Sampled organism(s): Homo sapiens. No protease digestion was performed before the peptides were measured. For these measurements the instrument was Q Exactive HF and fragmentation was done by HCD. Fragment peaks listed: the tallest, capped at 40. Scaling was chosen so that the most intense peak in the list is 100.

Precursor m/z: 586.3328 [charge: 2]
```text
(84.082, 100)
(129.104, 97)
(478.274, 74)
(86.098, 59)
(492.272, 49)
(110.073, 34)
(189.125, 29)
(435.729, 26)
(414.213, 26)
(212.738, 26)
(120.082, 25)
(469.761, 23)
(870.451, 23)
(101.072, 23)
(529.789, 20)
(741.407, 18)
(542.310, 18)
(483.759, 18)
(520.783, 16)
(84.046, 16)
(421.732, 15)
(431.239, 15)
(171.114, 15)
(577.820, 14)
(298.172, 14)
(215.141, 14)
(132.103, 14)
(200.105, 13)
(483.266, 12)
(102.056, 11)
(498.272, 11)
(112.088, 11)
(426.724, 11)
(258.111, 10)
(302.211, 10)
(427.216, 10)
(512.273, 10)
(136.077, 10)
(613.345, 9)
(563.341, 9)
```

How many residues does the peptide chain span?
The peptide is 10 residues long.

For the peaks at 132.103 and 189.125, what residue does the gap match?
Between the peaks lies a gap of 57.022, matching glycine (G), for which the residue mass is 57.021.

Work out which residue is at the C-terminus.
The residue is leucine or isoleucine (L/I).

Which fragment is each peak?
- imm E-H2O, 84.046
- imm K-NH3, 84.082
- imm L/I, 86.098
- imm Q, 101.072
- imm E, 102.056
- imm R-NH3, 112.088
- y1, 132.103
- y2-H2O, 171.114
- y2, 189.125
- int(AQ), 200.105
- int(EQ), 258.111
- b5-H2O^2, 298.172
- y3, 302.211
- b3, 414.213
- b7-H2O^2, 426.724
- b7-NH3^2, 427.216
- b7^2, 435.729
- b8-H2O^2, 483.266
- b8-NH3^2, 483.759
- b8^2, 492.272
- b9-NH3^2, 512.273
- b9^2, 520.783
- b4, 542.310
- parent-NH3^2, 577.820
- b5, 613.345
- b6, 741.407
- b7, 870.451

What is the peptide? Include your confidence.
REQKAQELGL
Confidence: 99%

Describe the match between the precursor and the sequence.
m/z (calc) = 586.3251; error = +13.1 ppm.

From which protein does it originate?
Ras GTPase-activating-like protein IQGAP3 (IQGAP3, Q86VI3), residues 342 to 351.

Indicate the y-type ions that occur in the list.
y1, y2 and y3.

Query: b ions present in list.
b3, b4, b5, b6, b7, b8 and b9.